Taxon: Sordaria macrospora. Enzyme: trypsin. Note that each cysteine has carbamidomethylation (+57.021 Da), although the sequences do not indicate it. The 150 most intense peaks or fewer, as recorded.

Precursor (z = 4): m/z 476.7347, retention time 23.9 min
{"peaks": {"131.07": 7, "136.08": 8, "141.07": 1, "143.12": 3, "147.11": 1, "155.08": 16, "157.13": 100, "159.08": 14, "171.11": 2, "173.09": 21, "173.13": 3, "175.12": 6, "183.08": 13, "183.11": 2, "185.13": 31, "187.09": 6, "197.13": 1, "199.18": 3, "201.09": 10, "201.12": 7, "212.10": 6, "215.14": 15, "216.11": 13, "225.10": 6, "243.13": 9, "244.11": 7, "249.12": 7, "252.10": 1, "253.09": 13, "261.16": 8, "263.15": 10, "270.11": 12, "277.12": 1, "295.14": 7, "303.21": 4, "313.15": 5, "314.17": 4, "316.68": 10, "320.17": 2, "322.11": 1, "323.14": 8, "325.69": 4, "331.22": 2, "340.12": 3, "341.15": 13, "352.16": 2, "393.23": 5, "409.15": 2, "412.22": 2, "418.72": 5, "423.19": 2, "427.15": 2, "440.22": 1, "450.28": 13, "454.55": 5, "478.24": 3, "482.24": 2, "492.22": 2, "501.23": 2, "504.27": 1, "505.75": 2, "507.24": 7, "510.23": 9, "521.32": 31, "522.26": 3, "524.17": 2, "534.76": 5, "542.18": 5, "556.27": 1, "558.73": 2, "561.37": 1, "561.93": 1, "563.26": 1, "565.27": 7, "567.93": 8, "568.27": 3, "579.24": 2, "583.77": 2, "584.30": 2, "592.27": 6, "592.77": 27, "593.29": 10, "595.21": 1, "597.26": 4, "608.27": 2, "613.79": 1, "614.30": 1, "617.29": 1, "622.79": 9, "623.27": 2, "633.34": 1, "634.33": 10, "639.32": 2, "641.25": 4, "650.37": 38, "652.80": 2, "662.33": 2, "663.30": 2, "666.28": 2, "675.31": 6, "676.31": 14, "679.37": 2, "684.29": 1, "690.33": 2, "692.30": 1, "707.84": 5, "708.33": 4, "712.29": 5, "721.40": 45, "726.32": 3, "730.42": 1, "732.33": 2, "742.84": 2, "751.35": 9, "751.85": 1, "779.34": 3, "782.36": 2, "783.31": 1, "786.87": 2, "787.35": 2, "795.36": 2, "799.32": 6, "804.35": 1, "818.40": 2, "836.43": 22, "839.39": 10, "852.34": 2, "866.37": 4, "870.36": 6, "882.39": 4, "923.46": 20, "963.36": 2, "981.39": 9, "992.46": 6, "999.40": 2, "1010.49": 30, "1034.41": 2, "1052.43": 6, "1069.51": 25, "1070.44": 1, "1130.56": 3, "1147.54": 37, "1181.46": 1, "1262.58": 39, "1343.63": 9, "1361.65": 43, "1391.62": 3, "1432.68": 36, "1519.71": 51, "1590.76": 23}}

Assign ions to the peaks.
y1 +K (147.11); y2 +R (303.21); y3 +F (450.28); y4 +A (521.32); y4 2+ (261.16); y5 +E (650.37); y5 2+ (325.69); y6 +A (721.40); y7 +N[Deamidated] (836.43); y7 2+ (418.72); y8 +S (923.46); y9 +S (1010.49); y9 2+ (505.75); y10 +H (1147.54); y11 +D (1262.58); y12 +V (1361.65); y12 3+ (454.55); y13 +A (1432.68); y14 +S (1519.71); y14 3+ (507.24); y15 +A (1590.76); b2 +AL (185.13); b3 +E (314.17); b11 2+ (534.76); b12 2+ +N[Deamidated] (592.27); b14 2+ +AE (692.30); y5-NH3 (633.34); y5-H2O 2+ (316.68); y10-H2O 2+ (565.27); y11-H2O 2+ (622.79); y11-NH3 2+ (623.27); y12-H2O (1343.63); y13-H2O 2+ (707.84); y13-NH3 2+ (708.33); y14-H2O 2+ (751.35); y15-H2O 2+ (786.87); b10-H2O 2+ (482.24); a2 (157.13); AS-H2O internal (141.07); AV-CO internal (143.12); AS internal (159.08); AV internal (171.11); EA-CO internal (173.09); EA-H2O internal (183.08); EA internal (201.09); LE-CO internal (215.14); HS internal (225.10); LE internal (243.13); DH internal (253.09); DHS-H2O internal (322.11); DHS internal (340.12); VDH internal (352.16); y14-H2O 2+ isotope (751.85)

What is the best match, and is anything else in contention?
ALEASAVDHSSN[Deamidated]AEAFRK
Assignment confidence: confident, 99%
Also possible: none close

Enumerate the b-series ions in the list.
b2, b3, b11, b12 and b14.

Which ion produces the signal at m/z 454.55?
m/z 454.55 is assigned as y12 3+, that is, the last 12 residues (VDHSSNAEAFRK), charge 3+.

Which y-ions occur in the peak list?
y1, y2, y3, y4, y5, y6, y7, y8, y9, y10, y11, y12, y13, y14 and y15.

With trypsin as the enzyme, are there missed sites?
Cleavage did not occur after R17; the total is 1.